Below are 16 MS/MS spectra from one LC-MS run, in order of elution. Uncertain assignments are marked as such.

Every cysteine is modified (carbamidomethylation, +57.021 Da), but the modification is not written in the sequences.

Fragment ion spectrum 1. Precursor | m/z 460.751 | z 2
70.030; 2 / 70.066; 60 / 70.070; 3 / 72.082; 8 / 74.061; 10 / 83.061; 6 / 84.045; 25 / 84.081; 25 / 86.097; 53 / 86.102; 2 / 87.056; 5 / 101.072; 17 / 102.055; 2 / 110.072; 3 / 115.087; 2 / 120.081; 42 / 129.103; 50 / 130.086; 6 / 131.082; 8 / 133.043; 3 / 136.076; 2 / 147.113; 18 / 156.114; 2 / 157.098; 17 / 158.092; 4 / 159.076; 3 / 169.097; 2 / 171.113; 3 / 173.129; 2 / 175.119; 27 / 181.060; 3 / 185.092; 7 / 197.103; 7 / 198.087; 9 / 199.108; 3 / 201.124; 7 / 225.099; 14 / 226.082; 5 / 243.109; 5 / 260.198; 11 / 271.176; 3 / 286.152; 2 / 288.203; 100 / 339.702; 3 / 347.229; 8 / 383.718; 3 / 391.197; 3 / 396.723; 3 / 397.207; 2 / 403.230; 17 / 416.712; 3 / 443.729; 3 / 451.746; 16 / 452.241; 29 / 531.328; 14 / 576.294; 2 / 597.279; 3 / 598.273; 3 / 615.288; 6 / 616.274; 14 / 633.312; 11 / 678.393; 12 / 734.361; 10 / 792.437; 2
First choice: QNFKDLR (99%)
Matched intensity: 59% | Backbone bonds with an ion: 6 of 6
Peak identities:
84.045	immonium Q-NH3
84.081	immonium K-NH3
86.097	immonium L/I
87.056	immonium N
101.072	a1
120.081	immonium F
158.092	y1-NH3
175.119	y1
225.099	b2-H2O
226.082	b2-NH3
243.109	b2
271.176	y2-NH3
288.203	y2
339.702	y5^2
391.197	int. FKD
396.723	y6^2
403.230	y3
451.746	precursor-H2O^2
452.241	precursor-NH3^2
531.328	y4
615.288	b5-H2O
616.274	b5-NH3
678.393	y5
792.437	y6

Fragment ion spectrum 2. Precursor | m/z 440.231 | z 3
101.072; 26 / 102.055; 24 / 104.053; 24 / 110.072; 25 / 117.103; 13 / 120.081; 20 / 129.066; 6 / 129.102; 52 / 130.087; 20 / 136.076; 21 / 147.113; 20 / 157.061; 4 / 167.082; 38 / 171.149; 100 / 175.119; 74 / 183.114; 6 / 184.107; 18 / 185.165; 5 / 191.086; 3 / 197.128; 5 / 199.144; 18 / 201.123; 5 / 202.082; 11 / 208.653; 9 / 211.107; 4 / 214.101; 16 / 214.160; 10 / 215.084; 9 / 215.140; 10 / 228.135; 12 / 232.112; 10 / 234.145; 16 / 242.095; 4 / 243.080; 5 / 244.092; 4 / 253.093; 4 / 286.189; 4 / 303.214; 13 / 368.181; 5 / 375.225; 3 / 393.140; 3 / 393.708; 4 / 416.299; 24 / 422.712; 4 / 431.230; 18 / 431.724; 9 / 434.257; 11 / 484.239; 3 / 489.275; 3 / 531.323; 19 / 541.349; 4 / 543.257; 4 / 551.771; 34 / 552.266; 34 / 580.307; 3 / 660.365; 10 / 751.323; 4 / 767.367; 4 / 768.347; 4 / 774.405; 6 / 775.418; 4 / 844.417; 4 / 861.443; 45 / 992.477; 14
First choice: VVQMSNEDIKR (99%)
Matched intensity: 56% | Backbone bonds with an ion: 9 of 10
Peak identities:
101.072	immonium Q
102.055	immonium E
104.053	immonium M
171.149	a2
175.119	y1
199.144	b2
202.082	int. SN
208.653	y3^2
228.135	int. VQ
244.092	int. NE
286.189	y2-NH3
303.214	y2
416.299	y3
422.712	y7-NH3^2
431.230	y7^2
531.323	y4
551.771	y9-H2O^2
552.266	y9-NH3^2
660.365	y5
774.405	y6
844.417	y7-NH3
861.443	y7
992.477	y8

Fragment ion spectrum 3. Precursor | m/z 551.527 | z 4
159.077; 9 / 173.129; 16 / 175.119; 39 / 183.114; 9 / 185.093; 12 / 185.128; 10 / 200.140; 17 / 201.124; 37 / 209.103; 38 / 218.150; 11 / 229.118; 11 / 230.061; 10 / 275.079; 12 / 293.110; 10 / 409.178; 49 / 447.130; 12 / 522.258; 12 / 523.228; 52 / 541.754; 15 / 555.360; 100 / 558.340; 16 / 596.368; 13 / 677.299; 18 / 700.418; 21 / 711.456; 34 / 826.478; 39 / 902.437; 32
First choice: HAAENPGKYNILGTNTIM(+15.99)DK (90%)
Matched intensity: 28% | Backbone bonds with an ion: 6 of 19
Peak identities:
209.103	b2
409.178	b4
522.258	y4
523.228	b5
541.754	b10^2
677.299	b7

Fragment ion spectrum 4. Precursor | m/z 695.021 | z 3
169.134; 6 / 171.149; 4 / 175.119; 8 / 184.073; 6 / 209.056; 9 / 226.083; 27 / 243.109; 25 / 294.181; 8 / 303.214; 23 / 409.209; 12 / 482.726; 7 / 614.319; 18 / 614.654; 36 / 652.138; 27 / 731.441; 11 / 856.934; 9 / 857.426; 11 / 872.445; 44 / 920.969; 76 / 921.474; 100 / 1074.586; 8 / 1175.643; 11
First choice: NQPPVDEGATGASQSLLDRK (90%)
Matched intensity: 82% | Backbone bonds with an ion: 6 of 19
Peak identities:
226.083	b2-NH3
243.109	b2
294.181	int. PPV
303.214	y2
409.209	int. PPVD
614.319	y18^3
614.654	y18^3 M+1
731.441	y6
872.445	y17^2
920.969	y18^2
921.474	y18^2 M+1
1074.586	y10
1175.643	y11

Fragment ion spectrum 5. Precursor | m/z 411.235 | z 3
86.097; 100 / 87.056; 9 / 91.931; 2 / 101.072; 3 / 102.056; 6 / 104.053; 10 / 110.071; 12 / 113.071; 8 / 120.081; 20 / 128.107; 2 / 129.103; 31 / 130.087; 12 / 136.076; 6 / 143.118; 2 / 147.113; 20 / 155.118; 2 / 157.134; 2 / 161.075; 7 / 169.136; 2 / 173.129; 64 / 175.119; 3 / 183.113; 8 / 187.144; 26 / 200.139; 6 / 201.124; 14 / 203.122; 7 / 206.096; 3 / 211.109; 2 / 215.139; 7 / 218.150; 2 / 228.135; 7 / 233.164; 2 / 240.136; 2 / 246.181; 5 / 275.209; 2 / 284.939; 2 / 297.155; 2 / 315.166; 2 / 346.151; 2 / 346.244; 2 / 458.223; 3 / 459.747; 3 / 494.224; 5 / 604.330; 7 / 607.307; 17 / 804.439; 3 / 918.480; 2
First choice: SLLNSLEEAKK (99%)
Matched intensity: 65% | Backbone bonds with an ion: 7 of 10
Peak identities:
86.097	immonium L/I
87.056	immonium N
102.056	immonium E
129.103	y1-H2O
130.087	y1-NH3
147.113	y1
173.129	a2
183.113	b2-H2O
200.139	int. AK
201.124	b2
228.135	int. LN
275.209	y2
297.155	int. LNS-H2O
315.166	int. LNS
346.244	y3
458.223	int. EEAK
459.747	y8^2
604.330	y5
804.439	y7
918.480	y8

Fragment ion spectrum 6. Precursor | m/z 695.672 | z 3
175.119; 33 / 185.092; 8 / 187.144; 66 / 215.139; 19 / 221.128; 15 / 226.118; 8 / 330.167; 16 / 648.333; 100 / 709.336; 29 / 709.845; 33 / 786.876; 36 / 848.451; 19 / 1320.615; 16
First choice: TLDPSPGPPQSCTVGSLSER (90%)
Matched intensity: 79% | Backbone bonds with an ion: 7 of 19
Peak identities:
175.119	y1
185.092	int. PS
187.144	a2
215.139	b2
226.118	int. PQ
330.167	b3
648.333	y6
709.336	y13^2
848.451	y8
1320.615	y12

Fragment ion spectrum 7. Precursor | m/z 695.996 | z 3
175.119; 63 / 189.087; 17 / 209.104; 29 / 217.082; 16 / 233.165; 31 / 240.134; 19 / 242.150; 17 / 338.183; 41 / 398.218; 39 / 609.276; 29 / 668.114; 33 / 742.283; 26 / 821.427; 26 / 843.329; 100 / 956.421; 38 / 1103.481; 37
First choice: LFHAEQEKFLTCDEYR (90%)
Matched intensity: 77% | Backbone bonds with an ion: 8 of 15
Peak identities:
175.119	y1
209.104	int. HA
233.165	a2
338.183	y2
398.218	b3
609.276	y14^3
742.283	y5
843.329	y6
956.421	y7
1103.481	y8

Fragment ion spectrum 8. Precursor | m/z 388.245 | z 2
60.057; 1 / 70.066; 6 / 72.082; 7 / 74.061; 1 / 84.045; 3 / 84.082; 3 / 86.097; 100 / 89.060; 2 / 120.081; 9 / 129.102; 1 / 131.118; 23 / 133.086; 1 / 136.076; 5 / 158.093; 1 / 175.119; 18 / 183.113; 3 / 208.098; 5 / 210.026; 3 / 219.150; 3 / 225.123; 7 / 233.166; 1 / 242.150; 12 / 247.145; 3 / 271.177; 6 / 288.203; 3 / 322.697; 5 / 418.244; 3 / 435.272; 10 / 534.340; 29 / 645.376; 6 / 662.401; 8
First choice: GLAVFLR (75%) or LGGLFLR (15%)
Peak identities (best match):
72.082	immonium V
86.097	immonium L/I
120.081	immonium F
158.093	y1-NH3
175.119	y1
219.150	int. VF-CO
242.150	b3
247.145	int. VF
271.177	y2-NH3
288.203	y2
418.244	y3-NH3
435.272	y3
534.340	y4

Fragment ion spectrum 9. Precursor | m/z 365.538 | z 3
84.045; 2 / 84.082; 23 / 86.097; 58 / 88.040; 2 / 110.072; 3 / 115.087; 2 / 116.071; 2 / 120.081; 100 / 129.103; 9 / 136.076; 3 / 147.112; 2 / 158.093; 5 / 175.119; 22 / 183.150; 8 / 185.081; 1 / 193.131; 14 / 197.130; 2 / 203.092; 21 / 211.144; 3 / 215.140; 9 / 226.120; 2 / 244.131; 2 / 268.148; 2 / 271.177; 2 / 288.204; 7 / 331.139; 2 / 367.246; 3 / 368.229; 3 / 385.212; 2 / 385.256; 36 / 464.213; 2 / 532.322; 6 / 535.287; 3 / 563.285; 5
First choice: DKYGVFPLR (98%)
Matched intensity: 84% | Backbone bonds with an ion: 6 of 8
Peak identities:
84.082	immonium K-NH3
86.097	immonium L/I
88.040	a1
120.081	immonium F
136.076	immonium Y
158.093	y1-NH3
175.119	y1
183.150	int. PL-CO
193.131	y3^2
211.144	int. PL
226.120	b2-H2O
244.131	b2
271.177	y2-NH3
288.204	y2
367.246	y3-H2O
368.229	y3-NH3
385.256	y3
464.213	b4
532.322	y4
535.287	a5
563.285	b5

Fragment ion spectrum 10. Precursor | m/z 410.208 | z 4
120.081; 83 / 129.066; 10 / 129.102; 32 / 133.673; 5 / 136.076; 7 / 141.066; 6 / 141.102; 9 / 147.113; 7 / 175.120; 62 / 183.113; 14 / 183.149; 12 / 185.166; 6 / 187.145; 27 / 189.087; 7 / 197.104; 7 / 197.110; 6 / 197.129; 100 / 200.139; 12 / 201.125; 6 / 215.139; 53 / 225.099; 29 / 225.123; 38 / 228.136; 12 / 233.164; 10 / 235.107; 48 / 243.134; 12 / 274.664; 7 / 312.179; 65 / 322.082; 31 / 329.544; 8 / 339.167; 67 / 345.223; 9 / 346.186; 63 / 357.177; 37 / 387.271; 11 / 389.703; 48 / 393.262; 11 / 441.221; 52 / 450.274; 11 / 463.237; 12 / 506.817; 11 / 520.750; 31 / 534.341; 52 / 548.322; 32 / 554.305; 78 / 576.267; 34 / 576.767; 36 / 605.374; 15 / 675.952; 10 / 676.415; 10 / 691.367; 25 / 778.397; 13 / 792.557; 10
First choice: ELNLQDFSHLEHR (99%)
Matched intensity: 65% | Backbone bonds with an ion: 10 of 12
Peak identities:
120.081	immonium F
175.120	y1
197.104	int. SH-CO
200.139	int. LN-CO
215.139	a2
225.099	int. SH
225.123	b2-H2O
228.136	int. LN
235.107	int. FS
243.134	b2
312.179	y2
339.167	b3-H2O
346.186	y5^2
357.177	b3
389.703	y6^2
441.221	y3
463.237	y7^2
520.750	y8^2
554.305	y4
576.267	y9-NH3^2
576.767	y9-NH3^2 M+1
691.367	y5
778.397	y6

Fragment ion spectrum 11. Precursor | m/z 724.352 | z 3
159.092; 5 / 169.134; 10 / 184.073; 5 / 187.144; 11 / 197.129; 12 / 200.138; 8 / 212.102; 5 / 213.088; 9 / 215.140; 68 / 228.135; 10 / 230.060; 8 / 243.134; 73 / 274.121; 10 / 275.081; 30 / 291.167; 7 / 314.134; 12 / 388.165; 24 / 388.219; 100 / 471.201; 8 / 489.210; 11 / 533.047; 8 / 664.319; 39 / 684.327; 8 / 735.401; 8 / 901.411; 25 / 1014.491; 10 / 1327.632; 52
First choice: LEICNLTPDTLTCDSYKK (60%)
Peak identities:
200.138	int. NL-CO
213.088	int. PD
215.140	a2
228.135	int. NL
243.134	b2
274.121	int. IC
275.081	int. CN
314.134	int. TPD
388.165	int. ICN
664.319	y11^2
901.411	y7
1014.491	y8
1327.632	y11

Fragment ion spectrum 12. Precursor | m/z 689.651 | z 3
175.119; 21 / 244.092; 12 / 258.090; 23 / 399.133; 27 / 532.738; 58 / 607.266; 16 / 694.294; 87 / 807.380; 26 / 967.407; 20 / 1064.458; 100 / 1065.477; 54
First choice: EAM(+15.99)SLVENLPCISCASNR (90%)
Matched intensity: 82% | Backbone bonds with an ion: 6 of 17
Peak identities:
175.119	y1
244.092	int. EN
258.090	int. PC
532.738	y9^2
607.266	y5
694.294	y6
807.380	y7
967.407	y8
1064.458	y9

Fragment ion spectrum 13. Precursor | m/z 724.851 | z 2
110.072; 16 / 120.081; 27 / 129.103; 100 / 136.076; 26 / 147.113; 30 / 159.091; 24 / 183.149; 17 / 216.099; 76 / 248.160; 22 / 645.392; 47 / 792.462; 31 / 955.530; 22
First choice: TGGMM(+15.99)YFGLAGVTK (65%) or TGGM(+15.99)MYFGLAGVTK (25%)
Peak identities (best match):
120.081	immonium F
129.103	y1-H2O
136.076	immonium Y
147.113	y1
216.099	b3
248.160	y2
645.392	y7
792.462	y8
955.530	y9

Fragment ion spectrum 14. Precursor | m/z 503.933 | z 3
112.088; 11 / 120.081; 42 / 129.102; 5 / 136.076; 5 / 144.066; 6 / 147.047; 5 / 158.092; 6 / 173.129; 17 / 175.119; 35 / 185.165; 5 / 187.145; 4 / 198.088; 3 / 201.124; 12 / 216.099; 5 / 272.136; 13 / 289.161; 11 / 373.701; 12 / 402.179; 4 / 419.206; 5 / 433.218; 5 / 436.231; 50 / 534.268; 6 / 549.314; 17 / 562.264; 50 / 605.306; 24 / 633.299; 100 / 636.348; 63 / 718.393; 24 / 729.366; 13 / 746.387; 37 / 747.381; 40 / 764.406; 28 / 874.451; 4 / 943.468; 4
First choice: RFEEALQSIFNR (99%)
Matched intensity: 95% | Backbone bonds with an ion: 9 of 11
Peak identities:
112.088	immonium R-NH3
120.081	immonium F
158.092	y1-NH3
173.129	int. SI-CO
175.119	y1
198.088	int. QS-H2O
201.124	int. SI
216.099	int. QS
272.136	y2-NH3
289.161	y2
373.701	b6^2
419.206	y3-NH3
433.218	b3
436.231	y3
534.268	a4
549.314	y4
562.264	b4
605.306	a5
633.299	b5
636.348	y5
718.393	a6
729.366	b6-NH3
746.387	b6
747.381	y6-NH3
764.406	y6
874.451	b7
943.468	b8-H2O

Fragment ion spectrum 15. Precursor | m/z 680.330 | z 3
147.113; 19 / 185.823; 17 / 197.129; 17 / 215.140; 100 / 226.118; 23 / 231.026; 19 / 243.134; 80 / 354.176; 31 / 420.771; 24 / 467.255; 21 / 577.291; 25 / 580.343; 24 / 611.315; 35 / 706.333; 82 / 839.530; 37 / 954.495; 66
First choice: ELLELEAMSM(+15.99)AVESTGNAK (35%) or ELLELEAM(+15.99)SMAVESTGNAK (25%)
Peak identities (best match):
147.113	y1
215.140	a2
243.134	b2
467.255	b4-H2O
577.291	y6
580.343	b5-H2O
706.333	y7

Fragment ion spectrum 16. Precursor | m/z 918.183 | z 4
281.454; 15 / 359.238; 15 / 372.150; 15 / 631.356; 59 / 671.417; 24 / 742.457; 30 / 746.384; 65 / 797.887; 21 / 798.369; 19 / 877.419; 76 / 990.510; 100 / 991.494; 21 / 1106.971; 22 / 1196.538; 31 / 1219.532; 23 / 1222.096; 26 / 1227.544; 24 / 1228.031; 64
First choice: SQSSVFHGFFSM(+15.99)PETHCQTLELLLMDNVRDK (60%)
Peak identities:
372.150	b4-H2O
631.356	y5
746.384	y6
877.419	y7
990.510	y8
1227.544	b21^2

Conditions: The biological source of the sample is Mus musculus. Sample conditions: strain: GAN-KP gastric cancer cells; material: extracellular vesicles from conditioned medium. The protease here was trypsin. The data come from Q Exactive.